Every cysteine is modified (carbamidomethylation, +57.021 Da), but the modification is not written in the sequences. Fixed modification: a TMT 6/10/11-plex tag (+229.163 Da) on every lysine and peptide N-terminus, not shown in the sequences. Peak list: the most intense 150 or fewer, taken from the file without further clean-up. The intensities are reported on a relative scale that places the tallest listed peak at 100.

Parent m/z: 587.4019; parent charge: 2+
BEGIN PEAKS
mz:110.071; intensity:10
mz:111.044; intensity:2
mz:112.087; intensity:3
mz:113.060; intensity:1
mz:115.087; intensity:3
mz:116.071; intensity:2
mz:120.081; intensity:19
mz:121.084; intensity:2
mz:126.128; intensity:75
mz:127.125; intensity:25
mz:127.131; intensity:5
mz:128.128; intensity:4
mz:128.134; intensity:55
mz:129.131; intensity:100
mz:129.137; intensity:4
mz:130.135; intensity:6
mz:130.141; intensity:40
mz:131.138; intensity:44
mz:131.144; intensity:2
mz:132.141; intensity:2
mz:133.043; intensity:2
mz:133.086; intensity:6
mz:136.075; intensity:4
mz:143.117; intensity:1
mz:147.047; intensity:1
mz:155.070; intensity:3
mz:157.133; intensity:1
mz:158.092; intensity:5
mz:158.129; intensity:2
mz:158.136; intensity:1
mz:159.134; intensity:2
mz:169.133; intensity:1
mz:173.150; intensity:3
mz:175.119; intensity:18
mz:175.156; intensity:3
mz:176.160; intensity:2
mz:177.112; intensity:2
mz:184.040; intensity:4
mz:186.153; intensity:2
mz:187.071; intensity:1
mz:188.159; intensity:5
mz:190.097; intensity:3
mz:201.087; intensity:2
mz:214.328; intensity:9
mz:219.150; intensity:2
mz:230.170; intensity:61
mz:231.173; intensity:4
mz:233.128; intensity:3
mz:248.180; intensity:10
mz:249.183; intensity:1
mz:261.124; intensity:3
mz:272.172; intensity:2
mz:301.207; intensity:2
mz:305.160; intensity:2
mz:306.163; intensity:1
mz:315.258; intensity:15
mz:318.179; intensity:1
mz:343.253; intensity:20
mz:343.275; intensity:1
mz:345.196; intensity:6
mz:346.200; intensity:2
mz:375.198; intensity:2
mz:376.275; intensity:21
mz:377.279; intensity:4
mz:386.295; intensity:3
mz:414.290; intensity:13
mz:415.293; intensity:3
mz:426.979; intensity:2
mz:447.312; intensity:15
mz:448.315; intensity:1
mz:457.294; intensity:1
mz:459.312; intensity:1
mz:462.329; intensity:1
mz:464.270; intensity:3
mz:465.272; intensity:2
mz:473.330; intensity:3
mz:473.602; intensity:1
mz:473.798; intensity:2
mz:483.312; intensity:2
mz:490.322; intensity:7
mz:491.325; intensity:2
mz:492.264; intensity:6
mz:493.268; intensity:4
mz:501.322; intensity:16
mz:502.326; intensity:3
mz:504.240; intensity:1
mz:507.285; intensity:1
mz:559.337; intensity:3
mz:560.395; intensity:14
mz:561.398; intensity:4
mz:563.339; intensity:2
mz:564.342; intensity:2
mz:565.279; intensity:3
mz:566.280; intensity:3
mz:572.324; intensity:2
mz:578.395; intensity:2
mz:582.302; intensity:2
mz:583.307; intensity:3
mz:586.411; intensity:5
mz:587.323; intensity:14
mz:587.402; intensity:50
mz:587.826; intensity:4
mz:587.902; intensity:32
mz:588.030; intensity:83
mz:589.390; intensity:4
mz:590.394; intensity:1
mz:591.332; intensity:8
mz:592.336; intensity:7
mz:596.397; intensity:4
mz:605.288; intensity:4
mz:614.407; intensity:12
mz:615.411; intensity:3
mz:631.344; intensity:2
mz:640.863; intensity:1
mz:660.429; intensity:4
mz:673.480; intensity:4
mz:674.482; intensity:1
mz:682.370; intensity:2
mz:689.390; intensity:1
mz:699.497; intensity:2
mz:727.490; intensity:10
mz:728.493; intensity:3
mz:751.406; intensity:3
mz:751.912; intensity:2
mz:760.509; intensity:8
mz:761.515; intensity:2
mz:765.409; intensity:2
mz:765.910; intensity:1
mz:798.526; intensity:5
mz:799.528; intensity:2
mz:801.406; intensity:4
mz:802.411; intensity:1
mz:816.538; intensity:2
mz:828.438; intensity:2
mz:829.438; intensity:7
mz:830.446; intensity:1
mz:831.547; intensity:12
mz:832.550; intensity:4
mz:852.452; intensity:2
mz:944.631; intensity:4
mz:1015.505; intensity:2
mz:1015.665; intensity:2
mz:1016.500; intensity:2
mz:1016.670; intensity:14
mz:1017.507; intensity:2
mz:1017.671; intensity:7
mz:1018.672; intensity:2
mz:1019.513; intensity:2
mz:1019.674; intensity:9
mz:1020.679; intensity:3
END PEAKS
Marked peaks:
126.128: tag reporter
127.125: tag reporter
127.131: tag reporter
128.128: tag reporter
128.134: tag reporter
129.131: tag reporter
129.137: tag reporter
130.135: tag reporter
130.141: tag reporter
131.138: tag reporter
131.144: tag reporter
132.141: tag reporter iso1
230.170: cleaved tag
231.173: cleaved tag iso1
315.258: a1
343.253: b1
376.275: y1
377.279: y1 iso1
386.295: a2
414.290: b2
415.293: b2 iso1
447.312: y2
448.315: y2 iso1
473.330: a3
483.312: b3-H2O
501.322: b3
502.326: b3 iso1
560.395: y3
561.398: y3 iso1
578.395: precursor-H2O^2
586.411: a4
587.402: precursor^2
587.902: precursor^2 iso1
596.397: b4-H2O
614.407: b4
615.411: b4 iso1
673.480: y4
674.482: y4 iso1
699.497: a5
727.490: b5
728.493: b5 iso1
760.509: y5
761.515: y5 iso1
798.526: b6
799.528: b6 iso1
831.547: y6
832.550: y6 iso1
Sequence: LASILAK
Posterior probability: 35%
Also possible: LASLLAK [30%]; IASLLAK [30%]
Precursor neutral mass: 1172.789 Da

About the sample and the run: Enzyme: trypsin.